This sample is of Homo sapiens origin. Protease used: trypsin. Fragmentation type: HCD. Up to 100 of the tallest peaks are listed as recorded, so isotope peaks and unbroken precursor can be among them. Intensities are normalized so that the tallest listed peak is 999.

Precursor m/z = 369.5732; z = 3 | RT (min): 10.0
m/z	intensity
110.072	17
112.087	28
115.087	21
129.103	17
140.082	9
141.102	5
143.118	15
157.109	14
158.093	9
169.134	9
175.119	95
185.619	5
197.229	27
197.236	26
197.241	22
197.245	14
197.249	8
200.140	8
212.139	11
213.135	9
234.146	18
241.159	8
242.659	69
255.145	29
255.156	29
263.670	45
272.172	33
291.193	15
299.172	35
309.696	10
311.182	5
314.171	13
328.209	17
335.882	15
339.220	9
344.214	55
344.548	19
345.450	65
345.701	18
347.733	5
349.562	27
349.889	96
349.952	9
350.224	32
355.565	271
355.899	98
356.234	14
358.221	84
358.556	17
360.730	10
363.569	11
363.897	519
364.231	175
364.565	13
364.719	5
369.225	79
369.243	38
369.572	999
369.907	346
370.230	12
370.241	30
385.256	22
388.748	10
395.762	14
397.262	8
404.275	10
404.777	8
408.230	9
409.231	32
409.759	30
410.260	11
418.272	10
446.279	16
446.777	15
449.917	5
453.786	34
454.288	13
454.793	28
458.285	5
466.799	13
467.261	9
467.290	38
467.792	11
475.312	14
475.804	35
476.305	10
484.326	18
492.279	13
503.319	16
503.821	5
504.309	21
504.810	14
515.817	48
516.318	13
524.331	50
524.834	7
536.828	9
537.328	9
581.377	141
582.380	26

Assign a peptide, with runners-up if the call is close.
RGRRPVLPR
Posterior probability: 99%
Other possibilities: none in contention

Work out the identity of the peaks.
imm R-NH3 112.087
y1-H2O 157.109
y1-NH3 158.093
y1 175.119
b3 2+ 185.619
y2-NH3 255.145
b4-NH3 2+ 255.156
b4 2+ 263.670
y2 272.172
y5 2+ 291.193
y6-NH3 2+ 360.730
p-H2O 3+ 363.569
p-NH3 3+ 363.897
p-NH3 3+ iso1 364.231
p-NH3 3+ iso2 364.565
p 3+ 369.572
p 3+ iso1 369.907
internal GRR 370.230
p 3+ iso2 370.241
y3 385.256
b7-NH3 2+ 409.759
internal RRP 410.260
b7 2+ 418.272
b8-NH3 2+ 458.285
b8 2+ 466.799
y8 2+ 475.804
y8 2+ iso1 476.305
y4 484.326
y5 581.377
y5 iso1 582.380

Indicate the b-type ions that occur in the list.
b3, b4, b7 and b8.

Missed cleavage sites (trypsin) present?
2 left uncut: after R1 and R3.

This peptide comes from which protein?
Ribosomal RNA-processing protein 7 homolog A (RRP7A, Q9Y3A4), residues 209 to 217; number of other genes with the same peptide: 1.

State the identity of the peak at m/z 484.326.
m/z 484.326, ion y4, the last 4 residues (VLPR), charge 1+.